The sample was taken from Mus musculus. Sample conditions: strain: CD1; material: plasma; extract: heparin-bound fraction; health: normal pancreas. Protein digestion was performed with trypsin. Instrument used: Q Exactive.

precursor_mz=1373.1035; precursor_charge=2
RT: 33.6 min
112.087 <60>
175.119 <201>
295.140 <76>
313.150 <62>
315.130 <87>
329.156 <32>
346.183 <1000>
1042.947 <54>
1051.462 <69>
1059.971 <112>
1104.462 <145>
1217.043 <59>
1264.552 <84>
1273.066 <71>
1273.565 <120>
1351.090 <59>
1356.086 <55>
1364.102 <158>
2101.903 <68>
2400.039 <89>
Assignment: AENPTNPGPGGSGYWRPGNSGSGSDGNR [60%]; or anything else [40%]
Identified fragments: imm R-NH3 = 112.087, y1 = 175.119, internal-NPT-H2O = 295.140, internal-NPT = 313.150, b3 = 315.130, y3-NH3 = 329.156, y3 = 346.183, y22-NH3++ = 1051.462, y22++ = 1059.971, y12 = 1104.462, y26-NH3++ = 1264.552, y26++ = 1273.066, y26++ iso1 = 1273.565, prec-H2O++ = 1364.102, y22-NH3 = 2101.903, b25 = 2400.039